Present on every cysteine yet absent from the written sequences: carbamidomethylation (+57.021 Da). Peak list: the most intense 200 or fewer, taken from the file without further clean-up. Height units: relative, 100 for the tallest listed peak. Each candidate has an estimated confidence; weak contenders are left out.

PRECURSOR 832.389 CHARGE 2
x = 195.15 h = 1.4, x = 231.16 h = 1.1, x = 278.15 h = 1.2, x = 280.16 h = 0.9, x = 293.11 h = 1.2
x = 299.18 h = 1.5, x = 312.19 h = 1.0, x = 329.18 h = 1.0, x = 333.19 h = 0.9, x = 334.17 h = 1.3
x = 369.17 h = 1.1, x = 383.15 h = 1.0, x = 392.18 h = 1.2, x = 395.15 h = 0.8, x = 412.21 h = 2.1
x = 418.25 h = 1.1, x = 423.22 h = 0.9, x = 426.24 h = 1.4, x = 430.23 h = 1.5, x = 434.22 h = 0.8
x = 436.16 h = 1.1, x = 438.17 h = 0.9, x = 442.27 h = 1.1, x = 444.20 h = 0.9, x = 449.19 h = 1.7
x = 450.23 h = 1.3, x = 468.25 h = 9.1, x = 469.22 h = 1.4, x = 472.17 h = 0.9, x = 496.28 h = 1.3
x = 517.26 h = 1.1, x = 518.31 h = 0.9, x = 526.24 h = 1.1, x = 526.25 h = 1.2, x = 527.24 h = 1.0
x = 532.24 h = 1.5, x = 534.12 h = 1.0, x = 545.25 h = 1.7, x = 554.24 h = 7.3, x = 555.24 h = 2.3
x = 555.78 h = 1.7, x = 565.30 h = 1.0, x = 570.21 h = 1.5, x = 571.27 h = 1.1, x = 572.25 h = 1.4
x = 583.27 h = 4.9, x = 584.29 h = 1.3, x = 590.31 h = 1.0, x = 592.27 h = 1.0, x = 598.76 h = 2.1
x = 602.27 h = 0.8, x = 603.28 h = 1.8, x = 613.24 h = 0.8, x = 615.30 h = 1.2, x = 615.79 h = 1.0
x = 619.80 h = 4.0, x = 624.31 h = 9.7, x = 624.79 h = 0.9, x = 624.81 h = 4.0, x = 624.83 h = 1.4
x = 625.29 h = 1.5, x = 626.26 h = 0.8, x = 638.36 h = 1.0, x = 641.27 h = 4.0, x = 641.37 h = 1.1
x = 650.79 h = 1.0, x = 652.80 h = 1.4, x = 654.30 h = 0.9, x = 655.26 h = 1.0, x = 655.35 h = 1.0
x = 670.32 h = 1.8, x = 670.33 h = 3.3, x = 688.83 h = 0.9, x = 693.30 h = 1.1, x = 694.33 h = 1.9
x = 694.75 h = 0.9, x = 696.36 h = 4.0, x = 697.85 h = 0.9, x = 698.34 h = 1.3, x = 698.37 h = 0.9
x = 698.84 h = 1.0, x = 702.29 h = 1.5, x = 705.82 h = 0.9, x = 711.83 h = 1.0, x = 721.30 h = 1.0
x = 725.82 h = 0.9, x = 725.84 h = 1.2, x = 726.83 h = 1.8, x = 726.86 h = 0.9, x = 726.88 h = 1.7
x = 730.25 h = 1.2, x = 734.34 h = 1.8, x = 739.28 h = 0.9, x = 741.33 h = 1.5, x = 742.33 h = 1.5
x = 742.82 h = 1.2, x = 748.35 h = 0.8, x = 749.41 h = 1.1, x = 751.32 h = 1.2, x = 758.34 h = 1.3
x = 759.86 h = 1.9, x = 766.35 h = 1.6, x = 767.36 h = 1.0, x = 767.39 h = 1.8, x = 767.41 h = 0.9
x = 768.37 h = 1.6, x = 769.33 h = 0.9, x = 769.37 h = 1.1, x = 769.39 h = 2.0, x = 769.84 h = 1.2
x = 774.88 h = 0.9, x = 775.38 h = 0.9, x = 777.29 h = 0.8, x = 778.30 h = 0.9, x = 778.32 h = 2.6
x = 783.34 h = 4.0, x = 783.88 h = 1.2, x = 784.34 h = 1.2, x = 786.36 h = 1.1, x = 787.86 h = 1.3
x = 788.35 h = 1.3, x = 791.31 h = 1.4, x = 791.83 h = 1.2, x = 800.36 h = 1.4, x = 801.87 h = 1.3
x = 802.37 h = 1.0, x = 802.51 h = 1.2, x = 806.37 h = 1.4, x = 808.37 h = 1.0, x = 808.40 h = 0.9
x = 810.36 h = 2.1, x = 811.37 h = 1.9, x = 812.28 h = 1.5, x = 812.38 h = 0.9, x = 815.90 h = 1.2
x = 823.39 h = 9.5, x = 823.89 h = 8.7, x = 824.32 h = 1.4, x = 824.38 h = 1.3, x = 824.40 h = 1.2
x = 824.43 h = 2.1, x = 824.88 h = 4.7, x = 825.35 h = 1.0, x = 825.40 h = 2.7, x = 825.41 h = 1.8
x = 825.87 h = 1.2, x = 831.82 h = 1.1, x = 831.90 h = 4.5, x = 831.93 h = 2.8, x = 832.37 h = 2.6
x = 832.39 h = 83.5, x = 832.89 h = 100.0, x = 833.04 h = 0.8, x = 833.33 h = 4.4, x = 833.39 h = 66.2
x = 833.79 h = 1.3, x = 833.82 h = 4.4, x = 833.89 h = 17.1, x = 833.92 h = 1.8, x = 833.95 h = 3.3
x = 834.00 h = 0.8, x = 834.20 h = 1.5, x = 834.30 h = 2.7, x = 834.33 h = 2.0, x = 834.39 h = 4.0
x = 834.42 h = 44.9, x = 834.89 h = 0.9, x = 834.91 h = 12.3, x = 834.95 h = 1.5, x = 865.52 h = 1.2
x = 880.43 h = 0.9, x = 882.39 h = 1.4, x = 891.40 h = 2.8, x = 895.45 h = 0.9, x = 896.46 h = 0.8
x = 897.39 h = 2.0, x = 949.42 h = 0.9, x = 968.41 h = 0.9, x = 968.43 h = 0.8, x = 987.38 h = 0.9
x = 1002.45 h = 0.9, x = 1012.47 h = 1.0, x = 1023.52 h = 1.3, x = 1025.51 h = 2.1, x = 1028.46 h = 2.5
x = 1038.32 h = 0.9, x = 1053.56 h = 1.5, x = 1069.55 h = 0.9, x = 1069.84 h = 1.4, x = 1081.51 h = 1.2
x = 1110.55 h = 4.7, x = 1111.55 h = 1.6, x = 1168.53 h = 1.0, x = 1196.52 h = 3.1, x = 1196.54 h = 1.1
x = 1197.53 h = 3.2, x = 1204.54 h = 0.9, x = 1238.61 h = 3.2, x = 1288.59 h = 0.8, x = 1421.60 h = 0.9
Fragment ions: y4 (468.25), y5 +D (583.27), y6 +L (696.36), y7 +A (767.39), y8 +Q (895.45), y9 +Q (1023.52), y10 +S (1110.55), y10^2 (555.78), y11^2 +H (624.31), y12^2 +F (697.85), y13^2 +T (748.35), b5 (554.24), b6 +S (641.27), b7 +Q (769.33), b8 +Q (897.39), b8^2 (449.19), b9 +A (968.43), b10 +L (1081.51), b11 +D (1196.52), b11^2 (598.76), y4-H2O (450.23), y11-H2O^2 (615.30), y11-NH3^2 (615.79), y12-H2O^2 (688.83), y14-NH3^2 (768.37), b7-H2O (751.32), a5 (526.24), a7 (741.33), precursor-H2O^2 (823.39), precursor^2 (832.39), int. LDY (392.18), b5 iso1 (555.24), y11^2 iso1 (624.81), a7 iso1 (742.33), precursor-H2O^2 iso1 (823.89), precursor-H2O^2 iso2 (824.38), precursor^2 iso1 (832.89), precursor^2 iso2 (833.39), precursor^2 iso3 (833.89), y10 iso1 (1111.55), b11 iso1 (1197.53)
Putative peptide: (pyro)-QGTFHSQQALDYGTK
Confidence: almost certain, 99%
Other contenders: none close
Molecular formula: C73H106N20O25
Matched intensity: 57%
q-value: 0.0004
Order taken from the database: Q1-G2, Y12-K15

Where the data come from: The sample originates from Adineta vaga. Sample conditions: material: whole animal soluble protein extract. Proteins were subjected to digestion with trypsin. Recorded on timsTOF Pro.